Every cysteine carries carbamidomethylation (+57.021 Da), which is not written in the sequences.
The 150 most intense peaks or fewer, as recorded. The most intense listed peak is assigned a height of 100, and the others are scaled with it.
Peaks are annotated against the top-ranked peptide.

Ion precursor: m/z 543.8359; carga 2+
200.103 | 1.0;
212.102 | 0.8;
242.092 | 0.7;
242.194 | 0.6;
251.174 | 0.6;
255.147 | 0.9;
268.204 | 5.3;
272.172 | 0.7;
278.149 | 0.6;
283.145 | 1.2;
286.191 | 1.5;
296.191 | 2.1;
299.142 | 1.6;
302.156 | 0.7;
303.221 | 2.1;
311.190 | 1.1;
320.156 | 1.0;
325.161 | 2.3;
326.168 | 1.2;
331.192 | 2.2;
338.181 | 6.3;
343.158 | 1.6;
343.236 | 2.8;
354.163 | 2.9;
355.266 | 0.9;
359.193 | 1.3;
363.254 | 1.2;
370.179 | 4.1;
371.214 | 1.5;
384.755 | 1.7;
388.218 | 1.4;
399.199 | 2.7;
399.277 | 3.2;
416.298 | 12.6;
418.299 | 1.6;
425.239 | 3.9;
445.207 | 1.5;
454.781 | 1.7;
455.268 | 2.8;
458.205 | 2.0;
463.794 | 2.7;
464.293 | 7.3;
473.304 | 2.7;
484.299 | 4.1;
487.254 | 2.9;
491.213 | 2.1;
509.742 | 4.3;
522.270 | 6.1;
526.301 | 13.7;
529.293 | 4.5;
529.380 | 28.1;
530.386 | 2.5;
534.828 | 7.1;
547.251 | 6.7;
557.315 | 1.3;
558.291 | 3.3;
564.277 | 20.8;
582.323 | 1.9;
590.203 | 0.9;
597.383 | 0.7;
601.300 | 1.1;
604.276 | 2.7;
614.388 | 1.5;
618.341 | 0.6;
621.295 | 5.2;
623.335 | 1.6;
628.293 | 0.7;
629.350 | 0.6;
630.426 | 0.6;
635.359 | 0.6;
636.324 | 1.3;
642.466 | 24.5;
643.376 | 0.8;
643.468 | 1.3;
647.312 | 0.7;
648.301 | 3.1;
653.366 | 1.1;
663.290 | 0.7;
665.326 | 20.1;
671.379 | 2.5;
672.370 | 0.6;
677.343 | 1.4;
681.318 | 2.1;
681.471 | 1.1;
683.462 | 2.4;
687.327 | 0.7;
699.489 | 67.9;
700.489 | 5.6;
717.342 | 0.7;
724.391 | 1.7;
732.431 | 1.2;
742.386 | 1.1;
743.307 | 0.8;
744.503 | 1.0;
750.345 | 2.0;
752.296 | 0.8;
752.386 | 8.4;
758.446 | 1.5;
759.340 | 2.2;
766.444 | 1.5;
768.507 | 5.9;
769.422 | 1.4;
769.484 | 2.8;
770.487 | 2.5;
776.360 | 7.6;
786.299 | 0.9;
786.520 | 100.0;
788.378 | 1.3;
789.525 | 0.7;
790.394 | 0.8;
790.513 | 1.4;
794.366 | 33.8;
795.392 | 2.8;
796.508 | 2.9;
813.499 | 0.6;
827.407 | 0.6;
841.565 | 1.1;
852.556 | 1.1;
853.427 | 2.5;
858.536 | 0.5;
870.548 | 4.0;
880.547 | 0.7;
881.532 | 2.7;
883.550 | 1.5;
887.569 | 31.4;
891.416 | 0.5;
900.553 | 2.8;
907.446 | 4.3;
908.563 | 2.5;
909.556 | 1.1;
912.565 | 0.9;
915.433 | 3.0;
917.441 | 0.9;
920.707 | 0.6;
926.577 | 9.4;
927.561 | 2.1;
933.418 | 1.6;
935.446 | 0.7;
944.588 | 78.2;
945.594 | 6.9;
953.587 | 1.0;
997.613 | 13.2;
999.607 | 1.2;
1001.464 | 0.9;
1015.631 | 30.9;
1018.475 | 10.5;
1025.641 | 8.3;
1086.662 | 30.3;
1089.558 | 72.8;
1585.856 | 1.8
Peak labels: {"416.298": "y3", "529.380": "y4", "642.466": "y5", "699.489": "y6", "786.520": "y7", "887.569": "y8", "944.588": "y9", "1015.631": "y10", "200.103": "b3", "445.207": "b6", "558.291": "b7", "671.379": "b8", "912.565": "b10", "286.191": "y2-NH3", "399.277": "y3-NH3", "768.507": "y7-H2O", "769.484": "y7-NH3", "384.755": "y7-H2O++", "870.548": "y8-NH3", "926.577": "y9-H2O", "927.561": "y9-NH3", "463.794": "y9-H2O++", "464.293": "y9-NH3++", "997.613": "y10-H2O", "283.145": "b4-H2O", "370.179": "b5-H2O", "653.366": "b8-H2O", "766.444": "b9-H2O", "643.376": "a8", "534.828": "prec-H2O++", "1086.662": "prec", "359.193": "internal TSGL", "530.386": "y4 isotope", "643.468": "y5 isotope", "700.489": "y6 isotope", "770.487": "y7-NH3 isotope", "945.594": "y9 isotope"}
Peptide call: AAGTSGLILKR
Chance of being right: 99%
Modified residues: none
Calculated mass: 1085.6557 Da
Share of listed intensity explained: 57%
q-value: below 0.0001
Source protein: Inositol-trisphosphate 3-kinase A (Itpka, Q8R071)
Protein positions: 198-208
Neutral mass: 1085.657 Da

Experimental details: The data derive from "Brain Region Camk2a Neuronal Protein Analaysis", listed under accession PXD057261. Sample: Mus musculus. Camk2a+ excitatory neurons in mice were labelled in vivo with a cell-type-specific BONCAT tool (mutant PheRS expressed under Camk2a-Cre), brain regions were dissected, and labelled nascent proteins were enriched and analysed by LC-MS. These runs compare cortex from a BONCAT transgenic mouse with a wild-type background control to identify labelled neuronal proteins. Recorded for this sample: extract: BONCAT-labelled protein enrichment (DBCO beads). Digestion was done with trypsin. The instrument in this experiment was timsTOF Pro.